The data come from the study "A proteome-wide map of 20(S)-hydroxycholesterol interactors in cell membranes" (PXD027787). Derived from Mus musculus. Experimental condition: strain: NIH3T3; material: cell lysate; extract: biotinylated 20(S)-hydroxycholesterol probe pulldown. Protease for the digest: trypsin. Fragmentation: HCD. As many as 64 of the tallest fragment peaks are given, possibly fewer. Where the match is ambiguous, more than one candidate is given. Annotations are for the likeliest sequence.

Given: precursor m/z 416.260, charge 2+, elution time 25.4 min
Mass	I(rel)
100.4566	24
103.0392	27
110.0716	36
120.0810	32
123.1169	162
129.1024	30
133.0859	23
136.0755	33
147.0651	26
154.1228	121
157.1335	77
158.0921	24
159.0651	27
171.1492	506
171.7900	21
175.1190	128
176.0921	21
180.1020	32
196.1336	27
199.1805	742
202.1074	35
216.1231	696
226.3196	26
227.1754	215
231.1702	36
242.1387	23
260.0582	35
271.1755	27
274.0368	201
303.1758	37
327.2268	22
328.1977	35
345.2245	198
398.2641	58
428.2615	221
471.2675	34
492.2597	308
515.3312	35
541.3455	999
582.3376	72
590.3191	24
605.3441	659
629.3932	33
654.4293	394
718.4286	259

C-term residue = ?
R (arginine).

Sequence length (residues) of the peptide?
7 residues long.

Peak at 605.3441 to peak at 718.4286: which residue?
A difference of 113.0845 is observed; it matches leucine or isoleucine (L/I), residue mass 113.0841.

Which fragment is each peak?
175.1190,y1
345.2245,y3
492.2597,y4
605.3441,y5
303.1758,y5++
718.4286,y6
227.1754,b2
158.0921,y1-NH3
271.1755,y2-NH3
328.1977,y3-NH3
428.2615,y4-CH4SO
541.3455,y5-CH4SO
654.4293,y6-CH4SO
199.1805,a2

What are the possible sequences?
ILLM[+15.9949]GLR, probability 99%

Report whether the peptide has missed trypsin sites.
No.

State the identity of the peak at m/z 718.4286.
What appears at m/z 718.4286 is y6, namely the last 6 residues (LLMGLR), charge 1+.